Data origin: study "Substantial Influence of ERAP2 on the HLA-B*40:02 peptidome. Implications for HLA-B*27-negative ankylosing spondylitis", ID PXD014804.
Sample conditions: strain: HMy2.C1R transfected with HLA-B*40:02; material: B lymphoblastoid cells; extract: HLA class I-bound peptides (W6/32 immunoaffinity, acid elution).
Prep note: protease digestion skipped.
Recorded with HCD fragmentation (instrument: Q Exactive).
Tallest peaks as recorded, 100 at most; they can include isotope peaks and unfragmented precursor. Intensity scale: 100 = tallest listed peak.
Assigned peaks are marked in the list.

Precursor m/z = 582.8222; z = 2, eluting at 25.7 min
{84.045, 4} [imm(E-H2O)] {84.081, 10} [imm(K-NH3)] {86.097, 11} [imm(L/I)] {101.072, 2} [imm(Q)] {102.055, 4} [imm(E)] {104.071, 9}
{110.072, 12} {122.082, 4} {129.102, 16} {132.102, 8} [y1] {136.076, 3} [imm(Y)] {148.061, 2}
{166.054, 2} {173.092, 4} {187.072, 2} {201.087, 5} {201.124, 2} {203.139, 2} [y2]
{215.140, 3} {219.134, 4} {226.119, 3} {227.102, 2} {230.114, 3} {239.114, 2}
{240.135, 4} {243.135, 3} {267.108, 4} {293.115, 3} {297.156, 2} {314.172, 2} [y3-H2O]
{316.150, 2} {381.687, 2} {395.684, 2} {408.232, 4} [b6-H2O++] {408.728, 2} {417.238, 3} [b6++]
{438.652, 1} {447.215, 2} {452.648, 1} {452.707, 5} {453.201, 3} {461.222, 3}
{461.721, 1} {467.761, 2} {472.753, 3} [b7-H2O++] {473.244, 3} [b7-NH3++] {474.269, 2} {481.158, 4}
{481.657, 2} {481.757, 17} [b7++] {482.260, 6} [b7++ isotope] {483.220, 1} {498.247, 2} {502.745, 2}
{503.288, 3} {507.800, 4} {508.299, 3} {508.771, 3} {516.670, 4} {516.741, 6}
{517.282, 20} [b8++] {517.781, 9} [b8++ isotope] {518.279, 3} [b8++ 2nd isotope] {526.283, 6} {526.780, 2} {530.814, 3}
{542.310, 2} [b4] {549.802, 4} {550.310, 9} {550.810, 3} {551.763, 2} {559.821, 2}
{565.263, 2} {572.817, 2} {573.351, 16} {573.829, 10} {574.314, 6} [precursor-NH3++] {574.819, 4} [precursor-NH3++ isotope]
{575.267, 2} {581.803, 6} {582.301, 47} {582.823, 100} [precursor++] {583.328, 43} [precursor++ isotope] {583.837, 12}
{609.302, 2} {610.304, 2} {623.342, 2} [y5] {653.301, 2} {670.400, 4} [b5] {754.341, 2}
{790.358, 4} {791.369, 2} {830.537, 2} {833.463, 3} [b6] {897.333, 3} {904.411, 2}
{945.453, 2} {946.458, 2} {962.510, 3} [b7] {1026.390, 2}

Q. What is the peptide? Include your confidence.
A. REKQKYEAL, probability 99%

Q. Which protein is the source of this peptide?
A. Spliceosome-associated protein CWC27 homolog (CWC27, Q6UX04), residues 362 to 370.

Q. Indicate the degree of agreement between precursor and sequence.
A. m/z calculated: 582.8222. Resulting error: 0.0 ppm.

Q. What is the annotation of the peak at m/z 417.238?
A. m/z 417.238 is identified as b6++, representing the first 6 residues (REKQKY), charge 2+.